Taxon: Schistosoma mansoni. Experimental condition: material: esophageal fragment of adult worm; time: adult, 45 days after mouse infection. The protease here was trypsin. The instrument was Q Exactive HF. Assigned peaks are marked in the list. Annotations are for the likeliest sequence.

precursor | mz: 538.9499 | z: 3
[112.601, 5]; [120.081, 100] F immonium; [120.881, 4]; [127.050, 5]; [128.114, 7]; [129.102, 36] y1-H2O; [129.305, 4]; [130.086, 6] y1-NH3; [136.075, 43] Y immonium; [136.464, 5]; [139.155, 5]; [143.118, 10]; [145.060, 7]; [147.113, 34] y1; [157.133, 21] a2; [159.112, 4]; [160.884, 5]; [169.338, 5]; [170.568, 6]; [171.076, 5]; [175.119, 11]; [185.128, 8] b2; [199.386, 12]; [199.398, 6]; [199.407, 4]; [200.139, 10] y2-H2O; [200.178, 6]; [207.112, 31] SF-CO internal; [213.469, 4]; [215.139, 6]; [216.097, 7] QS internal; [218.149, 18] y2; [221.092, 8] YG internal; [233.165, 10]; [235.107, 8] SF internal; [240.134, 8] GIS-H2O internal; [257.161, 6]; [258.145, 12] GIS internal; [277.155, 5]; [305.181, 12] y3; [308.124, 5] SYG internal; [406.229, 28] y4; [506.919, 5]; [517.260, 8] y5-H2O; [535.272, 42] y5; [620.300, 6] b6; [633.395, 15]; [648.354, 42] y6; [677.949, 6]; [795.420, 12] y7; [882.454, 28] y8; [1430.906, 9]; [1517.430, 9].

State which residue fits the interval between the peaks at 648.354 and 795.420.
They sit 147.066 apart, and that matches phenylalanine (F) (residue mass 147.068).

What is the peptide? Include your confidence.
LAQSYGISFIETSAK
Chance of being right: 0.99
Other candidates: n/a

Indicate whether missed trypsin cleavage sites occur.
No missed sites.

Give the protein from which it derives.
Ras-related protein Rab-13 (G4LXZ3), residues 145 to 159.

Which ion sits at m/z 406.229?
m/z 406.229 corresponds to y4, i.e. the last 4 residues (TSAK), charge 1+.

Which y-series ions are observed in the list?
y1, y2, y3, y4, y5, y6, y7 and y8.